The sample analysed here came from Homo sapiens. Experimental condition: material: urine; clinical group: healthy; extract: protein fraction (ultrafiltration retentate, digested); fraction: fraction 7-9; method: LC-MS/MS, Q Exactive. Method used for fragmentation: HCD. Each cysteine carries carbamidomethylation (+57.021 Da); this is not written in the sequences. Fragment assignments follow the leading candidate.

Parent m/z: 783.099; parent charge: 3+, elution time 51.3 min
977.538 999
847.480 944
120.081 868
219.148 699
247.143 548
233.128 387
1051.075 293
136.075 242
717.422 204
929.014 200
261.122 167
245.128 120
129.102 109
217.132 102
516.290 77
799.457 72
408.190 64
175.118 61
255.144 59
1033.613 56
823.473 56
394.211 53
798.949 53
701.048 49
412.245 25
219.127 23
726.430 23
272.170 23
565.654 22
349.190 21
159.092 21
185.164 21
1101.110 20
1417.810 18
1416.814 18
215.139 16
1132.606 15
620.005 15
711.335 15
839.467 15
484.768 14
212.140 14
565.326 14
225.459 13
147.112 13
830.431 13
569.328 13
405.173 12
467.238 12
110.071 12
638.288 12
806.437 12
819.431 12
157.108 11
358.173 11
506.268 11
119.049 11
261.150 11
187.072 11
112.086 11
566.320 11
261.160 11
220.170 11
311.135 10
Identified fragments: 175.118 (y1 +R), 272.170 (y2 +P), 516.290 (y4 +PF), 726.430 (y6 +PI), 823.473 (y7 +P), 412.245 (y7²⁺), 1033.613 (y9 +PL), 717.422 (y12²⁺ +PFR), 798.949 (y13²⁺ +Y), 847.480 (y14²⁺ +P), 929.014 (y15²⁺ +Y), 977.538 (y16²⁺ +P), 1051.075 (y17²⁺ +F), 701.048 (y17³⁺), 247.143 (b2 +FV), 394.211 (b3 +F), 157.108 (y1-H2O), 255.144 (y2-NH3), 1416.814 (y12-NH3), 219.148 (a2), 217.132 (int FP-CO), 233.128 (int PY-CO), 245.128 (int FP), 261.122 (int PY), 358.173 (int PYP), 408.190 (int FPY), 112.086 (Imm-R-NH3), 120.081 (Imm-F), 136.075 (Imm-Y), 799.457 (y13²⁺ isotope), 1417.810 (y12-NH3 isotope)
Putative IDs:
  FVFPYPYPFRPLPPIPFPR, 0.99
Formula: C123H167N25O22
Monoisotopic mass: 2346.2718 Da